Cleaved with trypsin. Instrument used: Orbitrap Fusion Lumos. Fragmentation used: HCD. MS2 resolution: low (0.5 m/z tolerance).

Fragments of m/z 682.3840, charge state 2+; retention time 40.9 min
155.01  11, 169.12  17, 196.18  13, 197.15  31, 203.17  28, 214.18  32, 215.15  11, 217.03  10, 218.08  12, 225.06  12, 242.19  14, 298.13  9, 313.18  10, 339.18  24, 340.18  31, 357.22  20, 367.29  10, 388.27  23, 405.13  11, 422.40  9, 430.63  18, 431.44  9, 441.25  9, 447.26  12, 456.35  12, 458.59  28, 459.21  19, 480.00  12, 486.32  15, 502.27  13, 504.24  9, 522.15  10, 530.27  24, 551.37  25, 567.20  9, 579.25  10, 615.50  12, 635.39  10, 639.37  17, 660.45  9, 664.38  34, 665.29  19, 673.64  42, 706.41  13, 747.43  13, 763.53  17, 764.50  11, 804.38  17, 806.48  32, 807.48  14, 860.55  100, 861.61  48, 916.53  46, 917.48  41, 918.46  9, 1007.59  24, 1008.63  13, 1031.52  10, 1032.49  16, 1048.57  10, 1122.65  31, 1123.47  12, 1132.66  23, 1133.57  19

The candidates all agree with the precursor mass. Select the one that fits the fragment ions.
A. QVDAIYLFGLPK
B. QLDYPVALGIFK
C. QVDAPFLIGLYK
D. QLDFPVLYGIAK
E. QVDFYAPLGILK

QLDFPVLYGIAK, option D. b and y ions matched in the spectrum: 2 for A, 7 for B, 2 for C, 12 for D and 1 for E.

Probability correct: 0.99
Peak annotations: 218.08 y2 | 388.27 y4 | 551.37 y5 | 664.38 y6 | 763.53 y7 | 860.55 y8 | 1007.59 y9 | 1122.65 y10 | 242.19 b2 | 357.22 b3 | 504.24 b4 | 313.18 y3-H2O | 225.06 b2-NH3 | 339.18 b3-H2O | 340.18 b3-NH3 | 486.32 b4-H2O | 214.18 a2 | 673.64 precursor-H2O++ | 665.29 y6 M+1 | 764.50 y7 M+1 | 861.61 y8 M+1 | 1008.63 y9 M+1 | 1123.47 y10 M+1